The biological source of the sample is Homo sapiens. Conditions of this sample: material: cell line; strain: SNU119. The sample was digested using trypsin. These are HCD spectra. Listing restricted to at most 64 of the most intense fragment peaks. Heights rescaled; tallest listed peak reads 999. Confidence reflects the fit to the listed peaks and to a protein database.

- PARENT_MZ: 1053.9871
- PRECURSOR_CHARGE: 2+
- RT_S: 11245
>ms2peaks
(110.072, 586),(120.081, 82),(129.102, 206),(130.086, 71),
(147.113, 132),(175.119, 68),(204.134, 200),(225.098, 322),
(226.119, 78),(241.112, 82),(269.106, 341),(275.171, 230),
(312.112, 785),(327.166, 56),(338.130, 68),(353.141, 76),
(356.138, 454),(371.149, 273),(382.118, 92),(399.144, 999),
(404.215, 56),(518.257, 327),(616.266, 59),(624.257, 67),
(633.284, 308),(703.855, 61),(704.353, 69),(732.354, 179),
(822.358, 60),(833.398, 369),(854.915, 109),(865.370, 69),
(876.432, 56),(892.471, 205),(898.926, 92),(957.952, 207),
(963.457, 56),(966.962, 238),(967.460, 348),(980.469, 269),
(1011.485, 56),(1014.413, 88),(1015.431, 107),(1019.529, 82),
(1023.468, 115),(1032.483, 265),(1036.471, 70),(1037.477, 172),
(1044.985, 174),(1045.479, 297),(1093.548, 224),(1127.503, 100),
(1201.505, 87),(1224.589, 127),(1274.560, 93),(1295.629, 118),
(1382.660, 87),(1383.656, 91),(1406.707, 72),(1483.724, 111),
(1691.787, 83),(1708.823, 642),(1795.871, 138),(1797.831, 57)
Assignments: 110.072 immonium H, 120.081 immonium F, 129.102 y1-H2O, 130.086 y1-NH3, 147.113 y1, 204.134 y2, 225.098 HS internal, 226.119 PQ internal, 275.171 y3, 312.112 b2, 327.166 PQT internal, 371.149 a3, 399.144 b3, 404.215 y4, 518.257 y5, 624.257 b5, 633.284 y6, 732.354 y7, 833.398 y8, 854.915 y16(2+), 865.370 b8-H2O, 957.952 y18-H2O(2+), 966.962 y18(2+), 967.460 y18(2+) M+1, 980.469 y9, 1014.413 b9, 1044.985 precursor-H2O(2+), 1045.479 precursor-NH3(2+), 1093.548 y10, 1127.503 b10, 1224.589 y11, 1274.560 b11, 1295.629 y12, 1382.660 y13, 1383.656 y13 M+1, 1691.787 y16-NH3, 1708.823 y16
Possible peptides:
1. (+43.01)-MHSPQTSAMLFTVDNEAGK (99%)
Modifications: carbamylation on the N-terminus
Formula: C88H139N25O31S2
Monoisotopic mass: 2105.9510 Da
Matched intensity: 73%
Bond coverage: 17 of 18
Neutral mass: 2105.960 Da
Order taken from the database: P4-Q5